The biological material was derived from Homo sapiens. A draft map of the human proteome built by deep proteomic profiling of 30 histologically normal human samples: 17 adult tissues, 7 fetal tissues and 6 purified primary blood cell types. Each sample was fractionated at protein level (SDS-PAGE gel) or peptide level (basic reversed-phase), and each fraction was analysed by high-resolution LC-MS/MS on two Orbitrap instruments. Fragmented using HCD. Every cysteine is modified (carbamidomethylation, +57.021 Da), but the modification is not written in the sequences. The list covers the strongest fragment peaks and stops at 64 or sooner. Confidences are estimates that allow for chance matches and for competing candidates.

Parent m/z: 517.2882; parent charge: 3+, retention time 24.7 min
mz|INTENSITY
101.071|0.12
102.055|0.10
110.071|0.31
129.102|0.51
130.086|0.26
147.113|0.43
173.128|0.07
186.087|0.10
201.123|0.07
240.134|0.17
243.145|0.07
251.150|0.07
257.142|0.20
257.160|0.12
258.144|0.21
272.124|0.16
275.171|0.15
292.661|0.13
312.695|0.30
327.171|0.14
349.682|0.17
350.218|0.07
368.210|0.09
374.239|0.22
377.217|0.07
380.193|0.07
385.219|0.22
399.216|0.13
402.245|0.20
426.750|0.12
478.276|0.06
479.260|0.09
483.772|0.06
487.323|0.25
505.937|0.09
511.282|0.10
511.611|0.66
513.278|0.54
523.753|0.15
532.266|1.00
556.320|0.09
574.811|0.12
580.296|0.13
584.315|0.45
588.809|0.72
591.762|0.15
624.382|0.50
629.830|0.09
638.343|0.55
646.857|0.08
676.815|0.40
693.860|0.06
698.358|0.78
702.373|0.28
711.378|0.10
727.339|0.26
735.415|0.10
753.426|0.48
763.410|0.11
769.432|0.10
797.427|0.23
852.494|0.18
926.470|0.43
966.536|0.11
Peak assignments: Q immonium at 101.071; E immonium at 102.055; H immonium at 110.071; y1-H2O at 129.102; y1-NH3 at 130.086; y1 at 147.113; int AN at 186.087; int HL at 251.150; b4^2+ at 257.142; y2-H2O at 257.160; y2-NH3 at 258.144; y2 at 275.171; b5^2+ at 292.661; y5^2+ at 312.695; b6^2+ at 349.682; int HLV at 350.218; y6-H2O^2+ at 368.210; y3 at 374.239; y6^2+ at 377.217; int EHL at 380.193; b3 at 385.219; b7^2+ at 399.216; y7^2+ at 426.750; int HLVQ at 478.276; int VEHL at 479.260; y8^2+ at 483.772; y4 at 487.323; prec-H2O^3+ at 511.282; prec-NH3^3+ at 511.611; b4 at 513.278; b9-NH3^2+ at 523.753; b9^2+ at 532.266; a5 at 556.320; y10-NH3^2+ at 574.811; b10-NH3^2+ at 580.296; b5 at 584.315; b10^2+ at 588.809; y5 at 624.382; b11-NH3^2+ at 629.830; b11^2+ at 638.343; b12-NH3^2+ at 693.860; b6 at 698.358; b12^2+ at 702.373; y6-H2O at 735.415; y6 at 753.426; a7 at 769.432; b7 at 797.427; y7 at 852.494; b8 at 926.470; y8 at 966.536
Proposed sequence: RDLQANVEHLVQK (almost certain)
Modifications: none | Molecular formula: C66H112N22O21 | Theoretical neutral mass: 1548.8372 Da | Explained intensity: 86% | Bond coverage: 10 of 12 | From protein: ATP-dependent 6-phosphofructokinase, muscle type (PFKM, P08237) | Precursor neutral mass: 1548.843 Da